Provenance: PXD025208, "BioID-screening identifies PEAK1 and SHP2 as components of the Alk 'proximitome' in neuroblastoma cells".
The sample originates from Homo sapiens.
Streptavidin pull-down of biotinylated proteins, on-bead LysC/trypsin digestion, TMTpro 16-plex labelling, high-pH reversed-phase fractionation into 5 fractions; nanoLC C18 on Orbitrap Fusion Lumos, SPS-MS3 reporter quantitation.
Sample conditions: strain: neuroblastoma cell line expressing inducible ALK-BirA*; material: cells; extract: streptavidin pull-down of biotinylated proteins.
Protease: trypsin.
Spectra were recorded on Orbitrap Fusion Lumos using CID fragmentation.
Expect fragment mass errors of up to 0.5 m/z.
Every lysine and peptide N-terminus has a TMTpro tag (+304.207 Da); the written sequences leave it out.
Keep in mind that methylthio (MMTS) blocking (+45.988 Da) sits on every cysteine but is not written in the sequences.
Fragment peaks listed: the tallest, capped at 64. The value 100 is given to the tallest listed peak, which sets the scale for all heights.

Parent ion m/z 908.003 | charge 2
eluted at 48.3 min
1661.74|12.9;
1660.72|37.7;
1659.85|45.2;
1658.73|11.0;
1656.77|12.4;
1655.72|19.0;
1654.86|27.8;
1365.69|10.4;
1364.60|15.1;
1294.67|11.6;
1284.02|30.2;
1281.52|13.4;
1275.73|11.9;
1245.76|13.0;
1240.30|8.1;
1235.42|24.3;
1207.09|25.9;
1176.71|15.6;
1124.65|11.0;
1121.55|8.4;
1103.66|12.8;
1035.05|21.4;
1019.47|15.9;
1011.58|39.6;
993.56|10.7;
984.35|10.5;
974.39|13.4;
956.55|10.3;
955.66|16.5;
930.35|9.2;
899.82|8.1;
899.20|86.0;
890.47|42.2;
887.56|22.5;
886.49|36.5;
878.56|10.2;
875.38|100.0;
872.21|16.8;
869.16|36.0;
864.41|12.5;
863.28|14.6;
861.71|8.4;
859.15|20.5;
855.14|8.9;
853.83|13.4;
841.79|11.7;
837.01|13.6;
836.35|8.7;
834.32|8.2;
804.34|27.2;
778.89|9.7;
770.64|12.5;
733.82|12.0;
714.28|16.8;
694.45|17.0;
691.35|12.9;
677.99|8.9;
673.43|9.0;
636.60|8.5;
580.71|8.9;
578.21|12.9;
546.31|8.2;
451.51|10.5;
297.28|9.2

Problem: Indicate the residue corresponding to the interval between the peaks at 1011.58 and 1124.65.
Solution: The observed gap, 113.07, agrees with the residue mass of leucine or isoleucine (L/I), 113.08.

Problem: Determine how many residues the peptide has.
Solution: It contains 11 residues.

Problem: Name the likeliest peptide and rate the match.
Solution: SEGLITSENEK
Certainty: 99%

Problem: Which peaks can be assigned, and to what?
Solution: 694.45: y3, 1011.58: y6, 1124.65: y7, 1294.67: y9, 578.21: b3, 691.35: b4, 804.34: b5, 1121.55: b8, 1235.42: b9, 1364.60: b10, 673.43: b4-H2O, 974.39: b7-H2O, 1103.66: b8-H2O, 899.20: prec-H2O^2+, 1365.69: b10 M+1

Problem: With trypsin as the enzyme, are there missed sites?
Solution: None.